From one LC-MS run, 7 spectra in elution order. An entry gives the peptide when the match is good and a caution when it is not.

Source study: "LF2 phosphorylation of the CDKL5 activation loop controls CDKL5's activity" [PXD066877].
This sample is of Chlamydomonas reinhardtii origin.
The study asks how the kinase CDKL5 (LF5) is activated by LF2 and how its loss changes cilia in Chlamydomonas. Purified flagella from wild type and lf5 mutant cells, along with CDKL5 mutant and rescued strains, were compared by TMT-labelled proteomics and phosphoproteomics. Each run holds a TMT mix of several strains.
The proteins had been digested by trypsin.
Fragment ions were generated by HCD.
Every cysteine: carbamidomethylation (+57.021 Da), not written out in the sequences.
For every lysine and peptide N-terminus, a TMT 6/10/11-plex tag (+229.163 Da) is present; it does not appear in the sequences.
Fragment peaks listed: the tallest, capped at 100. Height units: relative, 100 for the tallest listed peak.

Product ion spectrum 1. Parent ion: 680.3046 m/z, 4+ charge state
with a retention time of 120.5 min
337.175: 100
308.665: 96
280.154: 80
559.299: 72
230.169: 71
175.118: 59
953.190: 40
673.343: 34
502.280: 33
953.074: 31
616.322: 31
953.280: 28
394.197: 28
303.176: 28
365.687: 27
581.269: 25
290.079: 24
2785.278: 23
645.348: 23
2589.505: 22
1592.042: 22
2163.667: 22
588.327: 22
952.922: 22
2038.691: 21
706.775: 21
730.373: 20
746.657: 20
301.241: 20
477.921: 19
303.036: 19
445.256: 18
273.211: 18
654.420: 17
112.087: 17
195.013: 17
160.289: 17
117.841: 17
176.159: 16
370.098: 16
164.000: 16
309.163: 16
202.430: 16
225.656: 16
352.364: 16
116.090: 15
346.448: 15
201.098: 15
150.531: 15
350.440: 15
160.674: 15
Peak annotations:
| m/z | ion |
|---|---|
| 175.118 | y1 |
| 303.176 | y2 |
| 445.256 | y4 |
| 502.280 | y5 |
| 559.299 | y6 |
| 280.154 | y6^2 |
| 616.322 | y7 |
| 308.665 | y7^2 |
| 673.343 | y8 |
| 337.175 | y8^2 |
| 730.373 | y9 |
| 365.687 | y9^2 |
| 394.197 | y10^2 |
| 112.087 | imm R-NH3 |
Call: HVERS[Phospho]AS[Phospho]FAAGAANGGGGGGGGGAAQR at M+2
Reliability: more likely than not, 70%
Next best: HVERS[Phospho]AS[Phospho]FAAGAAN[Deamidated]GGGGGGGGGAAQR at M+1 (less likely, 20%)

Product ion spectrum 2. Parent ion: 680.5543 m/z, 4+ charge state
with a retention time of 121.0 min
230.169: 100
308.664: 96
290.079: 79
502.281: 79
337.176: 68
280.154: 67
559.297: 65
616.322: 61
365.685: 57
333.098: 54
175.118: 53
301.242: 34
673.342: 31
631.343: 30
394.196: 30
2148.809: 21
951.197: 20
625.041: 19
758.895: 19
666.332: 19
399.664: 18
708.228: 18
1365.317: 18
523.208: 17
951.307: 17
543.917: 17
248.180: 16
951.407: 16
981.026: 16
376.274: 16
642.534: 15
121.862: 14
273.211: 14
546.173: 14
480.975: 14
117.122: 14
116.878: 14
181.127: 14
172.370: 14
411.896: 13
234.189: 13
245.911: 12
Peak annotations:
| m/z | ion |
|---|---|
| 175.118 | y1 |
| 502.281 | b4 |
| 559.297 | b5 |
| 616.322 | b6 |
| 673.342 | b7 |
| 230.169 | whole tag |
Call: SAGGGGGGGGM[Oxidation]GIGMGTSGS[Phospho]GFGPVAPTR
Reliability: less likely, 20%
Next best: SAGGGGGGGGM[Oxidation]GIGMGTS[Phospho]GSGFGPVAPTR (less likely, 15%); SAGGGGGGGGM[Oxidation]GIGMGT[Phospho]SGSGFGPVAPTR (less likely, 10%); SAGGGGGGGGM[Oxidation]GIGMGTSGSGFGPVAPT[Phospho]R (less likely, 10%)

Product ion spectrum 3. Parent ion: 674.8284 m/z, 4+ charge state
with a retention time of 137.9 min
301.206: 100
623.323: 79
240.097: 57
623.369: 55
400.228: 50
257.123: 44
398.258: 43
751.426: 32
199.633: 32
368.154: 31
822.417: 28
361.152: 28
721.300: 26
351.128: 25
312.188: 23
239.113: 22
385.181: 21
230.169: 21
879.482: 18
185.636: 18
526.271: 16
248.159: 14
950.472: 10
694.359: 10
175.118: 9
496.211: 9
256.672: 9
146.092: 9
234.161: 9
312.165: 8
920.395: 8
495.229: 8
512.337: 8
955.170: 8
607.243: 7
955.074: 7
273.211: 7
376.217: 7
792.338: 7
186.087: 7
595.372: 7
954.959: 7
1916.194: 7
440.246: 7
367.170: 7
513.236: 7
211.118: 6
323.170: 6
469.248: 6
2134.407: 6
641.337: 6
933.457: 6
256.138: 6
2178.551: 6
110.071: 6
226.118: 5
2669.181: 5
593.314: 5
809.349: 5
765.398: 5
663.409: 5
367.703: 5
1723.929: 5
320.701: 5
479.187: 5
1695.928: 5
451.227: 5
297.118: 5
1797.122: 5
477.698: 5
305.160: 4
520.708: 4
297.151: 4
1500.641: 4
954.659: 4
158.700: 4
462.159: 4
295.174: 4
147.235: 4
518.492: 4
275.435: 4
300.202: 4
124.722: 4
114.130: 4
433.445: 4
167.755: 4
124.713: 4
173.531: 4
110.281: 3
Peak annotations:
| m/z | ion |
|---|---|
| 175.118 | y1 |
| 400.228 | y3 |
| 721.300 | y6 |
| 361.152 | y6^2 |
| 792.338 | y7 |
| 920.395 | y9 |
| 301.206 | b1 |
| 398.258 | b2 |
| 623.369 | b4 |
| 751.426 | b5 |
| 879.482 | b6 |
| 469.248 | y4-H3PO4 |
| 526.271 | y5-H3PO4 |
| 623.323 | y6-H3PO4 |
| 312.165 | y6-H3PO4^2 |
| 694.359 | y7-H3PO4 |
| 765.398 | y8-H3PO4 |
| 822.417 | y9-H3PO4 |
| 950.472 | y10-H3PO4 |
| 273.211 | a1 |
| 595.372 | a4 |
| 186.087 | QG internal |
| 226.118 | PQ internal |
| 257.123 | QQ internal |
| 323.170 | PPQ internal |
| 385.181 | QQQ internal |
| 451.227 | PPQQ internal |
| 513.236 | QQQQ internal |
| 230.169 | whole tag |
Call: APPQQQQQQQQQQGAAPGS[Phospho]PQR at M+1
Reliability: highly likely, 95%
PTMs: phosphorylation on S19
Molecular formula: C105[13C]4H177N37[15N]O40P
Explained intensity: 57%
Cleavages seen: 10 of 21
Stretches of unproven order: P3-Q4, G14-A15, P17-S19, P20-Q21

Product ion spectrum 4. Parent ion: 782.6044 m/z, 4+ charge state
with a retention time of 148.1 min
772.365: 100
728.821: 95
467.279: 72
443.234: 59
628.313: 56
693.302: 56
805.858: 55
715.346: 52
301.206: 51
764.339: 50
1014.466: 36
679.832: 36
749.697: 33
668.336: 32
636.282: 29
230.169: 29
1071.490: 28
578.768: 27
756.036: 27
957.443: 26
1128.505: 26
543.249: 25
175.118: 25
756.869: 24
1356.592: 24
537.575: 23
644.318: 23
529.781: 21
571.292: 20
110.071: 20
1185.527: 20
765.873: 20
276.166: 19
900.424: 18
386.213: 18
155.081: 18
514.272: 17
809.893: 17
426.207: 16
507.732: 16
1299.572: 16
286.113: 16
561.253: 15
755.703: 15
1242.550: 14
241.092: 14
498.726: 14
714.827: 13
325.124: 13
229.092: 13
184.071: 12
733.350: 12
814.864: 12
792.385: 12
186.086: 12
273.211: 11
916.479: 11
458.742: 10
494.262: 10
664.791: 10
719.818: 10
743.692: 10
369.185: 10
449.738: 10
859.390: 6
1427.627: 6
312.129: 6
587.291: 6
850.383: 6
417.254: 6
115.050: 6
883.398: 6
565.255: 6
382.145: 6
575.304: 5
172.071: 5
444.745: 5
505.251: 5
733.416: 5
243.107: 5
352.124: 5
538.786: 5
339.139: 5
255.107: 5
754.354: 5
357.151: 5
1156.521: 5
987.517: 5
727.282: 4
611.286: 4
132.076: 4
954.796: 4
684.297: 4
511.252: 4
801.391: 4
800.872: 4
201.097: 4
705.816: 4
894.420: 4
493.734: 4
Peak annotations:
| m/z | ion |
|---|---|
| 175.118 | y1 |
| 386.213 | y3 |
| 443.234 | y4 |
| 514.272 | y5 |
| 571.292 | y6 |
| 628.313 | y7 |
| 715.346 | y8 |
| 772.365 | y9 |
| 900.424 | y10 |
| 957.443 | y11 |
| 1071.490 | y13 |
| 1128.505 | y14 |
| 1185.527 | y15 |
| 1242.550 | y16 |
| 1299.572 | y17 |
| 1356.592 | y18 |
| 1427.627 | y19 |
| 301.206 | b1 |
| 565.255 | b3 |
| 733.350 | b5 |
| 507.732 | b8^2 |
| 543.249 | b9^2 |
| 1156.521 | b10 |
| 578.768 | b10^2 |
| 636.282 | b11^2 |
| 664.791 | b12^2 |
| 693.302 | b13^2 |
| 728.821 | b14^2 |
| 764.339 | b15^2 |
| 814.864 | b16^2 |
| 850.383 | b17^2 |
| 369.185 | y3-NH3 |
| 426.207 | y4-NH3 |
| 611.286 | y7-NH3 |
| 754.354 | y9-H2O |
| 883.398 | y10-NH3 |
| 467.279 | b3-H3PO4 |
| 859.390 | b7-H2O |
| 916.479 | b8-H3PO4 |
| 458.742 | b8-H3PO4^2 |
| 498.726 | b8-H2O^2 |
| 987.517 | b9-H3PO4 |
| 494.262 | b9-H3PO4^2 |
| 529.781 | b10-H3PO4^2 |
| 587.291 | b11-H3PO4^2 |
| 644.318 | b13-H3PO4^2 |
| 684.297 | b13-H2O^2 |
| 679.832 | b14-H3PO4^2 |
| 719.818 | b14-H2O^2 |
| 765.873 | b16-H3PO4^2 |
| 805.858 | b16-H2O^2 |
| 801.391 | b17-H3PO4^2 |
| 273.211 | a1 |
| 115.050 | GG internal |
| 155.081 | GP internal |
| 172.071 | GGG internal |
| 186.086 | GQ internal |
| 229.092 | GGGG internal |
| 243.107 | GGQ internal |
| 110.071 | imm H |
| 230.169 | whole tag |
Call: APS[Phospho]PAGSHAAN[Deamidated]GGAATAAGGGGGGGGQGSGGAGPNR at M+1
Reliability: highly likely, 90%
PTMs: phosphorylation on S3 and deamidation on N11
Molecular formula: C118[13C]4H194N44[15N]O50P
Explained intensity: 76%
Cleavages seen: 29 of 35
Stretches of unproven order: P2-S3, P4-A5, G6-H8, P34-N35

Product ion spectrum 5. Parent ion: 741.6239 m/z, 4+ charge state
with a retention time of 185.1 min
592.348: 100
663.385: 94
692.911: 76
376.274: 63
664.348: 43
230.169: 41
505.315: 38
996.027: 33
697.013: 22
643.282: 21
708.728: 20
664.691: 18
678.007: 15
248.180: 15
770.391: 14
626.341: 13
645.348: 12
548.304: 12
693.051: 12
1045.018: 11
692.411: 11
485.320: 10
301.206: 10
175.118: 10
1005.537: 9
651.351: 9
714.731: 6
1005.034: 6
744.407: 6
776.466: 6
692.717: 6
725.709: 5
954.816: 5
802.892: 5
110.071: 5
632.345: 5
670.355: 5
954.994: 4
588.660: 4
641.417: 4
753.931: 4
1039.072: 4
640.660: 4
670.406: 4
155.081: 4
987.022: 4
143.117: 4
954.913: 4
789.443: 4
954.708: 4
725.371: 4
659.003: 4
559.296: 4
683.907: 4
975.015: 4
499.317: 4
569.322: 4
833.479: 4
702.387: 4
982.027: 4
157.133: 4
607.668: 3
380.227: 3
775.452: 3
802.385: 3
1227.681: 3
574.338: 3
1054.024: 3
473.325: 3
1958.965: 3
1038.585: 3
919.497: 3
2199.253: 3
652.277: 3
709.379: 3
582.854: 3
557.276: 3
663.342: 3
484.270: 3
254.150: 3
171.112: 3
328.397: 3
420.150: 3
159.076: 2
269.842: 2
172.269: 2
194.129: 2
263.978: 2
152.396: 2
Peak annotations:
| m/z | ion |
|---|---|
| 376.274 | y1 |
| 505.315 | y2 |
| 592.348 | y3 |
| 663.385 | y4 |
| 776.466 | y5 |
| 301.206 | b1 |
| 548.304 | b6^2 |
| 574.338 | y3-H2O |
| 380.227 | y5-NH3^2 |
| 484.270 | b4-H3PO4 |
| 499.317 | b6-H3PO4^2 |
| 1045.018 | b20-H3PO4^2 |
| 230.169 | whole tag |
Call: AGGS[Phospho]RKPS[Phospho]QTGGAAGGGGGGLASEK at M+1
Reliability: about even, 45%
Next best: AGGS[Phospho]RKPSQT[Phospho]GGAAGGGGGGLASEK at M+1 (about even, 45%)

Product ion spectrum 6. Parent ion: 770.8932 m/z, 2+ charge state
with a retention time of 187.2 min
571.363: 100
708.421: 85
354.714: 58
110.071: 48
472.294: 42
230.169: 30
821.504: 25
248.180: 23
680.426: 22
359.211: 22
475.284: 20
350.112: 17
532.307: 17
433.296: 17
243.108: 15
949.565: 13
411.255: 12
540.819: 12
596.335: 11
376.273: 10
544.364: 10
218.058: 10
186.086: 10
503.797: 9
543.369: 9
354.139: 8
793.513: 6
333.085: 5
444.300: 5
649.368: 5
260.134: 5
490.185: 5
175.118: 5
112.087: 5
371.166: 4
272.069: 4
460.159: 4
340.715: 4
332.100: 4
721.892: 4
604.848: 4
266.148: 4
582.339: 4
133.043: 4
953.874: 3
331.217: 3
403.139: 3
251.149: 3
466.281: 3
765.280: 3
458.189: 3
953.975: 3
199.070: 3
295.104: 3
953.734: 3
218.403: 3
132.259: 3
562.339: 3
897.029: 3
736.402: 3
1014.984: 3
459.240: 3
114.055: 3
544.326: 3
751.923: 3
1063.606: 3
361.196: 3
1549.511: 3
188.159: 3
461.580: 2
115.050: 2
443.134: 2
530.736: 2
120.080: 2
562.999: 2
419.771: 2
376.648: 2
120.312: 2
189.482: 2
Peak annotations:
| m/z | ion |
|---|---|
| 350.112 | y3 |
| 359.211 | b1 |
| 472.294 | b2 |
| 571.363 | b3 |
| 708.421 | b4 |
| 821.504 | b5 |
| 949.565 | b6 |
| 475.284 | b6^2 |
| 503.797 | b7^2 |
| 1063.606 | b8 |
| 532.307 | b8^2 |
| 596.335 | b9^2 |
| 115.050 | y1-H2O |
| 332.100 | y3-H2O |
| 333.085 | y3-NH3 |
| 460.159 | y4-H2O |
| 466.281 | b6-H2O^2 |
| 331.217 | a1 |
| 444.300 | a2 |
| 543.369 | a3 |
| 680.426 | a4 |
| 793.513 | a5 |
| 186.086 | QG internal |
| 218.058 | CG internal |
| 243.108 | QGG internal |
| 251.149 | HI internal |
| 371.166 | QGGQ internal |
| 403.139 | GGQC internal |
| 110.071 | imm H |
| 133.043 | imm C(cam) |
| 230.169 | whole tag |
Call: EIVHIQGGQCGN
Reliability: almost certain, 99%
PTMs: only the fixed ones
Molecular formula: C61[13C]4H106N19[15N]O21S
Explained intensity: 67%
Cleavages seen: 9 of 11
Specificity: one end was not made by the enzyme
Stretches of unproven order: C10-N12

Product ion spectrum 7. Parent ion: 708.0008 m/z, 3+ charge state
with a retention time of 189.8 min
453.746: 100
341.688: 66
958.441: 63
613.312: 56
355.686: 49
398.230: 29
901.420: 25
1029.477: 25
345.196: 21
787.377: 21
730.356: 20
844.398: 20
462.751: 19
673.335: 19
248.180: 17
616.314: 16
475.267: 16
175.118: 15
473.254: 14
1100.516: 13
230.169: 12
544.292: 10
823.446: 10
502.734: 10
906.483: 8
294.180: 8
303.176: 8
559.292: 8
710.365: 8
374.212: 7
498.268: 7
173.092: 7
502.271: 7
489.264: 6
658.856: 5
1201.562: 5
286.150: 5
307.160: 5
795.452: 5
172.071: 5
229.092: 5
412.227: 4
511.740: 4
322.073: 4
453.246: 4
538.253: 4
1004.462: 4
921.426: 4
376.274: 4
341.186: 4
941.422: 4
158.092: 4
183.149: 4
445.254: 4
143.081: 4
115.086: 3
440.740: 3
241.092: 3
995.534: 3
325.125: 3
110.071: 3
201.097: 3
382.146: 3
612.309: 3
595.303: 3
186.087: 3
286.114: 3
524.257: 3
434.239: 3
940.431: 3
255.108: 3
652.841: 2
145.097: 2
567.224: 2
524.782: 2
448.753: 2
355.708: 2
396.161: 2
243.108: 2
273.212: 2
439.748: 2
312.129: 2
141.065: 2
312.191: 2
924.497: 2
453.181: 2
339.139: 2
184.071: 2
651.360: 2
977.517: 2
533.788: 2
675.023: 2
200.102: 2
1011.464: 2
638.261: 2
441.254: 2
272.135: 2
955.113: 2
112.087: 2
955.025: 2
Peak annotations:
| m/z | ion |
|---|---|
| 175.118 | y1 |
| 303.176 | y3 |
| 374.212 | y4 |
| 445.254 | y5 |
| 502.271 | y6 |
| 559.292 | y7 |
| 616.314 | y8 |
| 673.335 | y9 |
| 730.356 | y10 |
| 787.377 | y11 |
| 844.398 | y12 |
| 901.420 | y13 |
| 958.441 | y14 |
| 1029.477 | y15 |
| 1100.516 | y16 |
| 1201.562 | y17 |
| 345.196 | b1 |
| 473.254 | b3 |
| 544.292 | b4 |
| 921.426 | b7 |
| 158.092 | y1-NH3 |
| 286.150 | y3-NH3 |
| 941.422 | y14-NH3 |
| 613.312 | b5-H3PO4 |
| 710.365 | b6-H3PO4 |
| 823.446 | b7-H3PO4 |
| 924.497 | b8-H3PO4 |
| 1004.462 | b8-H2O |
| 995.534 | b9-H3PO4 |
| 115.086 | AA-CO internal |
| 143.081 | AA internal |
| 145.097 | TA-CO internal |
| 172.071 | GGG internal |
| 173.092 | TA internal |
| 186.087 | AGG internal |
| 200.102 | GAA internal |
| 229.092 | GGGG internal |
| 243.108 | AGGG internal |
| 294.180 | PLT-H2O internal |
| 312.191 | PLT internal |
| 112.087 | imm R-NH3 |
| 230.169 | whole tag |
Call: N[Deamidated]GAAS[Phospho]PLTAAGGGGGGGGGAAGAR
Reliability: highly likely, 90%
PTMs: deamidation on N1 and phosphorylation on S5
Molecular formula: C79[13C]4H138N28[15N]O34P
Explained intensity: 51%
Cleavages seen: 19 of 23
Stretches of unproven order: G2-A3, S5-L7, G22-A23